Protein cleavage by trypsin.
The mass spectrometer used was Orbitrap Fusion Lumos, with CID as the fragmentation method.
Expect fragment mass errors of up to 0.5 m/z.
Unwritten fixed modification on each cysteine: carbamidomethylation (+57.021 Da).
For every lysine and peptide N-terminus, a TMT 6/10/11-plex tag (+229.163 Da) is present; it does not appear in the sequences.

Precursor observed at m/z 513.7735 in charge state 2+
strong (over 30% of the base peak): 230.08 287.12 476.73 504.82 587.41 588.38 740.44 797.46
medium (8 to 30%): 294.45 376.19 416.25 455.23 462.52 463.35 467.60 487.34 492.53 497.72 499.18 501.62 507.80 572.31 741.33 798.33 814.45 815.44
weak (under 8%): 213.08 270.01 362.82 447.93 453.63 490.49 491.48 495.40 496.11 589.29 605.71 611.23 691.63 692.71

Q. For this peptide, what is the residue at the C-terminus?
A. N, that is, asparagine.

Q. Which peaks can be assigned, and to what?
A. 213.08 -> y2-NH3, 230.08 -> y2, 287.12 -> y3, 416.25 -> b2, 455.23 -> y5, 487.34 -> a3, 504.82 -> precursor-H2O++, 572.31 -> b4, 611.23 -> y7, 740.44 -> y8 or b6, 797.46 -> b7, 798.33 -> b7 13C

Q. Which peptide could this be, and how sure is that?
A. GEVGPAGPN
Match confidence: 0.95